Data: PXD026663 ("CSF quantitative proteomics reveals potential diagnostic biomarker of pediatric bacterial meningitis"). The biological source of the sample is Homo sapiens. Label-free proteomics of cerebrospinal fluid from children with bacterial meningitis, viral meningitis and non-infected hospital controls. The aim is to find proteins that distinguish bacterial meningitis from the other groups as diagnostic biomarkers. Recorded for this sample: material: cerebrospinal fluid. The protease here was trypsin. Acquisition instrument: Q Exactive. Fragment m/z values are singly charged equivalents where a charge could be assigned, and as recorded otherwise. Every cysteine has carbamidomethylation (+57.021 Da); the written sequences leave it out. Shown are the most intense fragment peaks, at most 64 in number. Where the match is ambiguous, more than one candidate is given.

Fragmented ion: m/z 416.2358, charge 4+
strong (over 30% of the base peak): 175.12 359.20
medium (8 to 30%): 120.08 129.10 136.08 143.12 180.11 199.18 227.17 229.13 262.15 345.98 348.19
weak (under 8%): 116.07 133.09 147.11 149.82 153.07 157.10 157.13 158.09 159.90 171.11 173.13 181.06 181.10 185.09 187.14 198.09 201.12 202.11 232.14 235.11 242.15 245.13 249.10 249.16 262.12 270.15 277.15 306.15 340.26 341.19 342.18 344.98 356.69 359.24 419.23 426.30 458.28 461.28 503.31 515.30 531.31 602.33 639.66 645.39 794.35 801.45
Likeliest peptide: LLIYAASSLQSGVPSR
Confidence: 99%
Other candidates: none
Modified residues: none | Elemental formula: C74H124N20O23 | Matched intensity: 71%
Explained peaks: 129.10 -> internal-GV-CO | 136.08 -> immonium Y | 157.10 -> internal-GV | 158.09 -> y1-NH3 | 173.13 -> internal-SL-CO | 175.12 -> y1 | 180.11 -> y3(2+) | 185.09 -> internal-PS | 199.18 -> a2 | 201.12 -> internal-SL | 227.17 -> b2 | 235.11 -> internal-YA | 242.15 -> internal-LQ | 245.13 -> y2-NH3 | 249.16 -> internal-IY-CO | 262.15 -> y2 | 277.15 -> internal-IY | 340.26 -> b3 | 341.19 -> y3-H2O | 342.18 -> y3-NH3 | 348.19 -> internal-IYA | 356.69 -> y7-H2O(2+) | 359.20 -> y3 | 419.23 -> internal-IYAA | 461.28 -> internal-LIYA | 515.30 -> y5 | 602.33 -> y6 | 645.39 -> b6 | 801.45 -> b8-H2O